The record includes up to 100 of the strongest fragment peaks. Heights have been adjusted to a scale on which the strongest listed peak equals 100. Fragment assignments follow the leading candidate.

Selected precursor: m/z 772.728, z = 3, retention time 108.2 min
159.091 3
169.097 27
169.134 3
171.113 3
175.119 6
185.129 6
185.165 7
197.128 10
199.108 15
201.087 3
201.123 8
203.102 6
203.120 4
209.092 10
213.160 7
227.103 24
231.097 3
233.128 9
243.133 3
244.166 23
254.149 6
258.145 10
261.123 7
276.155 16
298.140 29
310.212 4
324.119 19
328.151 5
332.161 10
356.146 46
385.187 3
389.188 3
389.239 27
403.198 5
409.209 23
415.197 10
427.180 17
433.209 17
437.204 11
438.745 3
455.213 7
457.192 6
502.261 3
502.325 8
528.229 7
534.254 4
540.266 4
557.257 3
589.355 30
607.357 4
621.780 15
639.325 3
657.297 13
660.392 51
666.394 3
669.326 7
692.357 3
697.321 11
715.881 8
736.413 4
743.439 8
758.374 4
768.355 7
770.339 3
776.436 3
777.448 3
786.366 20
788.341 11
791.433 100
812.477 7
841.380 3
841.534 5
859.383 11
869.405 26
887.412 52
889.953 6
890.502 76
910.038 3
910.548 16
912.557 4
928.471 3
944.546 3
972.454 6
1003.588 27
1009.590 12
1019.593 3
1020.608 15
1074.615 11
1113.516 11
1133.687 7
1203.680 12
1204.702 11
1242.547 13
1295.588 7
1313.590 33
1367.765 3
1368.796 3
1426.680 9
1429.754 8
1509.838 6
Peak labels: 185.129 is internal AL, 185.165 is internal LV-CO, 199.108 is a2, 201.087 is internal EA, 201.123 is internal SI, 209.092 is b2-H2O, 213.160 is internal LV, 227.103 is b2, 233.128 is internal PY-CO, 243.133 is internal IE, 258.145 is y2-H2O, 261.123 is internal PY, 276.155 is y2, 324.119 is b3-H2O, 328.151 is internal TPE, 332.161 is internal PYA, 356.146 is internal PEE, 389.188 is internal VMAS, 389.239 is y3, 403.198 is internal MASI, 427.180 is internal PEEA, 433.209 is internal PYAT, 437.204 is b4-H2O, 455.213 is b4, 457.192 is internal TPEE, 502.325 is y4, 534.254 is b5-H2O, 540.266 is internal PEEAL, 589.355 is y5, 660.392 is y6, 697.321 is b6-H2O, 758.374 is a7, 768.355 is b7-H2O, 786.366 is b7, 791.433 is y7, 869.405 is b8-H2O, 887.412 is b8, 890.502 is y8, 1003.588 is y9, 1074.615 is y10, 1113.516 is b10, 1203.680 is y11, 1242.547 is b11, 1295.588 is b12-H2O, 1313.590 is b12, 1426.680 is b13, 1429.754 is y13
Interpretation: EPDLPYATPEEALVMASIIEK 0.99
Elemental formula: C104H166N22O35S; Cleavages seen: 14 of 20; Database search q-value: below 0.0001; Taxon: Paracoccus denitrificans; Residues the ladder does not order: E1-P2, D3-L4, P5-A7, P9-E10, E20-K21

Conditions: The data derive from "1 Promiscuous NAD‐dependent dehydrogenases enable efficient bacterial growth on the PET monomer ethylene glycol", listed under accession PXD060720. organism=Paracoccus denitrificans SD1. The study asks which enzymes let Paracoccus denitrificans grow on the PET monomer ethylene glycol. Label-free whole-cell proteomics compared cells grown on ethylene glycol with cells grown on glyoxylate, and also profiled laboratory-evolved strains grown on ethylene glycol. Sample conditions: material: cells. The sample was digested using trypsin. How were the spectra acquired? On Orbitrap Exploris 480, using HCD.